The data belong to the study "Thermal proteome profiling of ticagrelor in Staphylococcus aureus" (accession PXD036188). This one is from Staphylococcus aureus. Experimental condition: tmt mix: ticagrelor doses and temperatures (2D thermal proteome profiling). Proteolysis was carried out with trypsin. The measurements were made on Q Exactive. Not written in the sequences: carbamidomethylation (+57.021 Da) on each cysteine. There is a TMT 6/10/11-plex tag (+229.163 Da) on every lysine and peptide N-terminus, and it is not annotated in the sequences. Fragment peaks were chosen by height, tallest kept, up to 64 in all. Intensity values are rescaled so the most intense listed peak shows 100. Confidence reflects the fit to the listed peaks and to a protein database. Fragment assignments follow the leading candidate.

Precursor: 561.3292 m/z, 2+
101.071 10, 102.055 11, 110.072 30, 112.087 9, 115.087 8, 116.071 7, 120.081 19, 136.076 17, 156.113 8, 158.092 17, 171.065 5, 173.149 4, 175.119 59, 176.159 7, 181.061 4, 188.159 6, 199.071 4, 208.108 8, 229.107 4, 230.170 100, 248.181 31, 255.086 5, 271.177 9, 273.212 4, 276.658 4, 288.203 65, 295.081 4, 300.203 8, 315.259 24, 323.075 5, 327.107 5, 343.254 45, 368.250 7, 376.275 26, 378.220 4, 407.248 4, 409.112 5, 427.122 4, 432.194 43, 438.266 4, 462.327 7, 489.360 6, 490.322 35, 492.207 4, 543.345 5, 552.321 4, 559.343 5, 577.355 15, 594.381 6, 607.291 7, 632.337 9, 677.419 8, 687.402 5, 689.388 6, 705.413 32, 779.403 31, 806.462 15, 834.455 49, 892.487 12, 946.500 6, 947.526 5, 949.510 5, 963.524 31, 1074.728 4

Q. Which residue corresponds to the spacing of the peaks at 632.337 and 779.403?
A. The separation is 147.066, consistent with phenylalanine (F) at residue mass 147.068.

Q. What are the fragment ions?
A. 175.12 [y1] | 288.20 [y2] | 632.34 [y5] | 779.40 [y6] | 343.25 [b1] | 490.32 [b2] | 577.36 [b3] | 705.41 [b4] | 834.46 [b5] | 158.09 [y1-NH3] | 271.18 [y2-NH3] | 559.34 [b3-H2O] | 687.40 [b4-H2O] | 315.26 [a1] | 462.33 [a2] | 677.42 [a4] | 806.46 [a5] | 552.32 [parent-H2O^2] | 492.21 [internal-FSQE] | 101.07 [immonium Q] | 102.06 [immonium E] | 112.09 [immonium R-NH3] | 120.08 [immonium F] | 230.17 [whole tag]

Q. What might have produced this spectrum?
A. IFSQELR (confident, 99%)

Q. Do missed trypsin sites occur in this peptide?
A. Missed sites: 0.

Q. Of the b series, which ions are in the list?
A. b1, b2, b3, b4 and b5.